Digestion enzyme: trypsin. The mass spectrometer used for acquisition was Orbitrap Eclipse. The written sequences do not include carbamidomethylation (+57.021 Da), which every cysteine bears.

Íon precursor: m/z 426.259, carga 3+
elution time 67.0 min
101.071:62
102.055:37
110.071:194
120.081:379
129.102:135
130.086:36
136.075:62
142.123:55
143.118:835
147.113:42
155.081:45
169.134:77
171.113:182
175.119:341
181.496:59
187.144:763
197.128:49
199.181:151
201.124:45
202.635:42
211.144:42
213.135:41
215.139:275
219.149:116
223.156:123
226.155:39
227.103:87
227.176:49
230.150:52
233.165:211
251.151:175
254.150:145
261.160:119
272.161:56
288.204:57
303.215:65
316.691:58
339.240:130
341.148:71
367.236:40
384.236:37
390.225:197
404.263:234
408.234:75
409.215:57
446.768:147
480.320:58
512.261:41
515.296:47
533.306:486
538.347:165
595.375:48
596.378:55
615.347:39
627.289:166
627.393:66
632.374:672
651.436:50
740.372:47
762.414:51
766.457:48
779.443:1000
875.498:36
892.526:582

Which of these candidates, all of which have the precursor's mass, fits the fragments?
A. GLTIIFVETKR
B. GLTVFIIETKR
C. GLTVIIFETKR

A, which is GLTIIFVETKR. The b and y ion matches total 13 for A, 7 for B and 7 for C.

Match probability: 99%
Assigned peaks: immonium E 102.055; immonium F 120.081; a2 143.118; b2 171.113; y1 175.119; LT-CO internal 187.144; LT-H2O internal 197.128; II-CO internal 199.181; y3^2+ 202.635; LT internal 215.139; II internal 227.176; TK internal 230.150; IF-CO internal 233.165; b3-H2O 254.150; IF internal 261.160; b3 272.161; y2 303.215; y5^2+ 316.691; b4-H2O 367.236; y6^2+ 390.225; y3 404.263; y7^2+ 446.768; b5-H2O 480.320; y4-H2O 515.296; y4 533.306; y5-NH3 615.347; b6-H2O 627.393; y5 632.374; y6-NH3 762.414; y6 779.443; y7-NH3 875.498; y7 892.526
Apparently also in the isolation window: HLGGFDIIHLR (3+), giving b2 251.151; y2 288.204; b5 512.261; y4 538.347; b6 627.289; y5 651.436; b7 740.372; y6 766.457